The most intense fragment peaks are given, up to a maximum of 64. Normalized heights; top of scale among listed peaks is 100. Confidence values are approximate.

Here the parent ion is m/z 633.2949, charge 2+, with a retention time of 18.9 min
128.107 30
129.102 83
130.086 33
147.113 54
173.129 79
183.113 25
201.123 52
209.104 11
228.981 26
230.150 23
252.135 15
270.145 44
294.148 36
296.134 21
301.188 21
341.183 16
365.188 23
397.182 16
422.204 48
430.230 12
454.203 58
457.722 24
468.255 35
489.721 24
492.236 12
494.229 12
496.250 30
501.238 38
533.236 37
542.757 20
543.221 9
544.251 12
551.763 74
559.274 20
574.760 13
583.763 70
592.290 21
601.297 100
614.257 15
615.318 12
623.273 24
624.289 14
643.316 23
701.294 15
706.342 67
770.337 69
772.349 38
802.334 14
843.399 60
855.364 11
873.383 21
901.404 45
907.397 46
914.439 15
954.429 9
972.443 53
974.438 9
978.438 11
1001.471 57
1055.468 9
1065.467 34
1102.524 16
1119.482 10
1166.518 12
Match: VTSAHFEEAM[+15.9949]K
Probability correct: 99%
Modified residues: oxidation on M10; Monoisotopic mass: 1264.5758 Da; Precursor mass error: -0.4 ppm; Share of listed intensity explained: 86%; Bonds covered: 10 of 10; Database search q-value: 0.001; Measured neutral mass: 1264.575 Da; Cleavage: one end was not made by the enzyme; Stretches of unproven order: none
Matched peaks:
  129.102 y1-H2O+
  130.086 y1-NH3+
  147.113 y1+
  173.129 a2+
  183.113 b2-H2O+
  201.123 b2+
  209.104 internal AH
  230.150 y2-CH4SO+
  270.145 b3-H2O+
  294.148 y2+
  296.134 internal SAH
  301.188 y3-CH4SO+
  341.183 b4-H2O+
  365.188 y3+
  397.182 internal TSAH
  422.204 y7-CH4SO++
  430.230 y4-CH4SO+
  454.203 y7++
  457.722 y8-CH4SO++
  468.255 a5+
  489.721 y8++
  494.229 y4+
  496.250 b5+
  501.238 y9-CH4SO++
  533.236 y9++
  543.221 internal HFEE
  551.763 y10-CH4SO++
  559.274 y5-CH4SO+
  574.760 y10-H2O++
  583.763 y10++
  601.297 parent-CH4SO++
  623.273 y5+
  624.289 parent-H2O++
  643.316 b6+
  706.342 y6-CH4SO+
  770.337 y6+
  843.399 y7-CH4SO+
  901.404 b8+
  907.397 y7+
  914.439 y8-CH4SO+
  954.429 b9-H2O+
  972.443 b9+
  978.438 y8+
  1001.471 y9-CH4SO+
  1065.467 y9+
  1102.524 y10-CH4SO+
  1119.482 b10+
  1166.518 y10+

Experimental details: Protein digestion was performed with trypsin. Setup: Orbitrap Exploris 480, HCD.